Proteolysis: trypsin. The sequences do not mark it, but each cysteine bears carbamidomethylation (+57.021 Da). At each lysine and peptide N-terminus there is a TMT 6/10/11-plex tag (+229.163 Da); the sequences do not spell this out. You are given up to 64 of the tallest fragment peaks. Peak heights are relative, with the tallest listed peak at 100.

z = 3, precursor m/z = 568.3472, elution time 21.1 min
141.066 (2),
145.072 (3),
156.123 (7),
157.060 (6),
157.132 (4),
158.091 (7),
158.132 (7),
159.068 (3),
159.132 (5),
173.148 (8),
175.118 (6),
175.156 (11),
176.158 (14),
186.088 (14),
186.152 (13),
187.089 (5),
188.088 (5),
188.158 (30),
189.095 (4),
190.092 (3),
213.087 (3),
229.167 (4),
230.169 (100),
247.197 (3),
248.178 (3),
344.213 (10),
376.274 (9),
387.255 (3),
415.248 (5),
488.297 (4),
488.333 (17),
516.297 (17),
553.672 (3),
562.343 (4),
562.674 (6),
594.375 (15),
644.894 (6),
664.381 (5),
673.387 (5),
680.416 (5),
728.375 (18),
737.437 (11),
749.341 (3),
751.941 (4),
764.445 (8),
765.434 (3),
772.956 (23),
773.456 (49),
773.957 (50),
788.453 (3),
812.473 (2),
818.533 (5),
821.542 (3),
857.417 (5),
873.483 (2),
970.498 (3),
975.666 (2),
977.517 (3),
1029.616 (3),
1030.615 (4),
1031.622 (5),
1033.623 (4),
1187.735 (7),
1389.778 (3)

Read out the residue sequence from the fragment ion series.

In neutral form, the 3+ precursor at m/z 568.3472 has a mass of 1702.020 Da.

y fragments, read from the C-terminus, starting with one water and one proton (19.018):
y1 376.274: +357.256 = K(+229.16)
y? 975.666: +599.392 = residues left unassigned
y? 1187.735: +212.069 = a gap, perhaps D + P
Last y ion to whole peptide (MH+): 515.29 = residues left unassigned

In the b series, reading runs from the N-terminus and begins at a proton (1.007):
b1 344.213: +343.206 = N with the terminal +229.16
b2 415.248: +71.035 = A
b3 516.297: +101.049 = T
b5 728.375: +212.078 = a gap, perhaps D + P
b6 857.417: +129.042 = E
b7 970.498: +113.081 = L/I
From the final b ion to the full peptide (MH+, water subtracted): 714.52 = perhaps K(+229.16) + K(+229.16)

Joining the ladders at b 970.498 and y 376.274: 357.26 = K(+229.16)

What the steps support is NAT[gap 212.078]ELKK; they leave the rest open. L stands for leucine or isoleucine, which have the same mass.

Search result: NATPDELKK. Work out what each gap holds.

The gap of 212.078 is PD, calculated 212.080.
Its calculated mass is 1702.023 Da, and the precursor gives 1702.020.

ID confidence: almost certain, 99%
Annotated peaks: 230.169 is whole tag, 344.213 is b1, 376.274 is y1, 387.255 is a2, 415.248 is b2, 488.297 is a3, 488.333 is y4²⁺, 516.297 is b3, 562.343 is precursor-H2O³⁺, 562.674 is precursor-NH3³⁺, 594.375 is y6²⁺, 644.894 is y7²⁺, 664.381 is b8²⁺, 680.416 is y8²⁺, 728.375 is b5, 812.473 is int. PDELK, 857.417 is b6, 970.498 is b7, 975.666 is y4, 1187.735 is y6